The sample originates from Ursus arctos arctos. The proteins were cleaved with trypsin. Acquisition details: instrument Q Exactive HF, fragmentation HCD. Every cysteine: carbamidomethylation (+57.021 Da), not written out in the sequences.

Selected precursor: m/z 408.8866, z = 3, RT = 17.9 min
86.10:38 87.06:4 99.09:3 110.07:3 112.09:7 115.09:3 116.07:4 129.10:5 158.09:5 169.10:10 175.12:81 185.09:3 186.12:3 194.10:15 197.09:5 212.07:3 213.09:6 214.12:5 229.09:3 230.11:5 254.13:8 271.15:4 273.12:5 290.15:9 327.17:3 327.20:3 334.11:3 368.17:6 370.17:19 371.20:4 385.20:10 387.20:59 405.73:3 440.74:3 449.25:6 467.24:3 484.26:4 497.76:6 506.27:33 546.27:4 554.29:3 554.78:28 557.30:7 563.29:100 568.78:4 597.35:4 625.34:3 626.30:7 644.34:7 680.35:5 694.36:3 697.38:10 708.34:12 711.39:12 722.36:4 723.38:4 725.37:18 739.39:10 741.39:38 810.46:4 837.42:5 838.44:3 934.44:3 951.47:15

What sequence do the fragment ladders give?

Neutral precursor mass: 1223.638 Da, from m/z 408.8866 at charge 3+.

y series (read from the C-terminus; start 19.018, water plus a proton):
y1 175.12: +156.10 = R
y2 290.15: +115.03 = D
y3 387.20: +97.05 = P
y5 557.30: +170.10 = a mass that would fit A + V, or G + L/I
y6 644.34: +87.04 = S
y7 741.39: +97.05 = P
Interval from the last y ion to the full peptide (MH+): 483.26 = an unread stretch

From a start of one proton (1.007), the b ions read from the N-terminal end:
b2 214.12: +213.11 = a mass that would fit G + R, or N + V
b4 484.26: +270.14 = a mass that would fit N + R
b(n) 725.37: +241.11 = an unread stretch

b 725.37 plus y 557.30 differs from the neutral mass plus two protons by 57.02 = G
b 725.37 plus y 387.20 differs from the neutral mass plus two protons by 113.08 = L/I

That gives <gap 213.11><gap 270.14>PSGLPDR; these steps do not settle the rest. Read L as L or I.

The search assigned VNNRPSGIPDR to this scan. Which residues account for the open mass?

213.11: VN, 213.111 by calculation
270.14: NR, 270.144 by calculation
Calculated mass 1223.637 Da; observed 1223.638 Da.

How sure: 99%
Matched peaks: 86.10 (imm. L/I), 87.06 (imm. N), 112.09 (imm. R-NH3), 158.09 (y1-NH3), 175.12 (y1), 185.09 (internal PS), 186.12 (a2), 194.10 (y3++), 197.09 (b2-NH3), 213.09 (internal PD), 214.12 (b2), 229.09 (internal NN), 271.15 (internal NR), 273.12 (y2-NH3), 290.15 (y2), 370.17 (y3-NH3), 371.20 (y7++), 385.20 (internal NNR), 387.20 (y3), 440.74 (y8-NH3++), 449.25 (y8++), 467.24 (b4-NH3), 484.26 (b4), 497.76 (y9-NH3++), 506.27 (y9++), 554.29 (y10-H2O++), 554.78 (y10-NH3++), 557.30 (y5), 563.29 (y10++), 644.34 (y6), 697.38 (a7), 708.34 (b7-NH3), 723.38 (y7-H2O), 725.37 (b7), 741.39 (y7)